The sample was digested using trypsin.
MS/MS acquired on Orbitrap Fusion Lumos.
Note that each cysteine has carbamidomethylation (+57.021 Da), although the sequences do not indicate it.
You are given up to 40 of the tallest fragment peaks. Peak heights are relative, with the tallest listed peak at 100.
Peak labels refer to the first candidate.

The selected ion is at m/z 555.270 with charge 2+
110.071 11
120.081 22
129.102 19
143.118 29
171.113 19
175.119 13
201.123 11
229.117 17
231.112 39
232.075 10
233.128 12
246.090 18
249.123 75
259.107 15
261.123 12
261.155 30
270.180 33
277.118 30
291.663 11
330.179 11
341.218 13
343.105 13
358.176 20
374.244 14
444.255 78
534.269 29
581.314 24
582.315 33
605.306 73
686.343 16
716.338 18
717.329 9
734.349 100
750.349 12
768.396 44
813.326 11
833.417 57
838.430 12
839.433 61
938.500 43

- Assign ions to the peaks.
  y6 at 734.349, a2 at 249.123, y5 at 605.306, y7 at 833.417, b2 at 277.118, y2 at 261.155, y4 at 534.269, imm. F at 120.081, b3-H2O at 358.176, y1-H2O at 129.102, y6-H2O at 716.338, internal VE at 229.117, b2-H2O at 259.107, y3 at 374.244, internal VE-CO at 201.123, internal AC at 232.075, y6-NH3 at 717.329

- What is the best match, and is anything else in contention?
    EFVEACLNK | 0.99

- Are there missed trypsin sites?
  None.

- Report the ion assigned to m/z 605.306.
  For m/z 605.306, the assignment is y5: the last 5 residues (ACLNK), charge 1+.

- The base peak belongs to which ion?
  Assignment for m/z 734.349: y6, i.e. the last 6 residues (EACLNK), charge 1+.